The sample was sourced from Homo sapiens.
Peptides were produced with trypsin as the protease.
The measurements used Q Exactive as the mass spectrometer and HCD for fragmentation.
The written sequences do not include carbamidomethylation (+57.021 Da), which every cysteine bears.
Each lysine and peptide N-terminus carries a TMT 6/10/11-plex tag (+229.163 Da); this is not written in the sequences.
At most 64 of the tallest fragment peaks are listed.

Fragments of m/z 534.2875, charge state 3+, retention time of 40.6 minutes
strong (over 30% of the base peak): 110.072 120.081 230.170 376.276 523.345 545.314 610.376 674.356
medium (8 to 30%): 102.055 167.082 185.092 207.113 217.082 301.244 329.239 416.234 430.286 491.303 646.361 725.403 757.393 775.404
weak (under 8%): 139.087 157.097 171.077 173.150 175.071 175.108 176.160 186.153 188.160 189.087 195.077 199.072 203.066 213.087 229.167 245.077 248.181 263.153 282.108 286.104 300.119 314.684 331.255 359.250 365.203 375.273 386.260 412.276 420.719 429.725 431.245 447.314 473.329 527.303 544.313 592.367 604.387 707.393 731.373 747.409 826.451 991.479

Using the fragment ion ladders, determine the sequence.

With a charge of 3+, the precursor at m/z 534.2875 amounts to 1599.841 Da as a neutral molecule.

The y ions, taken from the C-terminus, build up from water plus a proton (19.018):
y1 376.276: +357.258 = K(+229.16)
y2 523.345: +147.069 = F
y3 610.376: +87.031 = S
y4 725.403: +115.027 = D
y5 826.451: +101.048 = T
From: last y ion; to: whole peptide (MH+); difference: 774.40 = residues left unassigned

b series, N-terminal end first, starting from the mass of a proton (1.007):
b1 329.239: +328.232 = V with the terminal +229.16
b2 430.286: +101.047 = T
b3 545.314: +115.028 = D
b4 674.356: +129.042 = E
b5 775.404: +101.048 = T
b7 991.479: +216.075 = a gap, perhaps D + T, or E + S
From the final b ion to the whole peptide (MH+ minus water): 591.36 = residues left unassigned

VTDETTDSFK is the matched peptide, and its calculated mass is 1599.840 Da.

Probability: 99%
Interpreted peaks: 376.276 -> y1, 545.314 -> b3, 230.170 -> whole tag, 120.081 -> F immonium, 674.356 -> b4, 523.345 -> y2, 610.376 -> y3, 329.239 -> b1, 102.055 -> E immonium, 757.393 -> b5-H2O, 646.361 -> a4, 430.286 -> b2, 725.403 -> y4, 301.244 -> a1, 217.082 -> int TD, 775.404 -> b5, 175.071 -> int DS-CO, 707.393 -> y4-H2O, 747.409 -> a5, 412.276 -> b2-H2O, 189.087 -> int TD-CO, 991.479 -> b7, 826.451 -> y5, 203.066 -> int DS, 199.072 -> int TD-H2O, 245.077 -> int DE, 527.303 -> b3-H2O, 592.367 -> y3-H2O, 359.250 -> y1-NH3